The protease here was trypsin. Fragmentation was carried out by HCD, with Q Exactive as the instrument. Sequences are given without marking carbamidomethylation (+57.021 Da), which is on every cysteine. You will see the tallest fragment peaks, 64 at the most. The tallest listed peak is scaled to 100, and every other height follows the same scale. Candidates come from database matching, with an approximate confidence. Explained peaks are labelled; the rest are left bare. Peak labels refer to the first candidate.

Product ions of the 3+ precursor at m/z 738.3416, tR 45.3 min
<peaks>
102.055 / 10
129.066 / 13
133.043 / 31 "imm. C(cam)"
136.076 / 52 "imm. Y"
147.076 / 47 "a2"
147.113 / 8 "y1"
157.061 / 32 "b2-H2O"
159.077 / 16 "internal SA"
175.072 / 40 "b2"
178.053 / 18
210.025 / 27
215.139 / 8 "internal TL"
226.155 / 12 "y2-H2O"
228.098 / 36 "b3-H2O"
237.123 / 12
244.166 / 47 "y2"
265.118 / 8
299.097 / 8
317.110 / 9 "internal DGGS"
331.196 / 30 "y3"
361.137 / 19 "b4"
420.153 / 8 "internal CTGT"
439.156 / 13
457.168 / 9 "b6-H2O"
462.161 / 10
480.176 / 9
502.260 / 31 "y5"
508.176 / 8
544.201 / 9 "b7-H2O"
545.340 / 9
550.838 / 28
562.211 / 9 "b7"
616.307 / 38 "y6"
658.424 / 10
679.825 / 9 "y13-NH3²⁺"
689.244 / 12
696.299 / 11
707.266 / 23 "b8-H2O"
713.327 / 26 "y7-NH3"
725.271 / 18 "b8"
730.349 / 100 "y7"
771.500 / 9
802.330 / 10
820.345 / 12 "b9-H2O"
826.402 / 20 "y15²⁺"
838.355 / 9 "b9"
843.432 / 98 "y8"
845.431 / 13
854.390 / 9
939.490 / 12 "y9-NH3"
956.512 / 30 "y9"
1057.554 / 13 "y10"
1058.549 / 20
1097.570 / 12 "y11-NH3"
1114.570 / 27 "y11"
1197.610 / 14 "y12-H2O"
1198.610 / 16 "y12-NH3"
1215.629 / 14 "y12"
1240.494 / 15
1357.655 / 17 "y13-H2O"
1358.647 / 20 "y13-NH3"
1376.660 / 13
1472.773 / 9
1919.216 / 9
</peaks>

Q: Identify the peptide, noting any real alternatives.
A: SSADGGSYICTGTLLNNGNSPK (firm)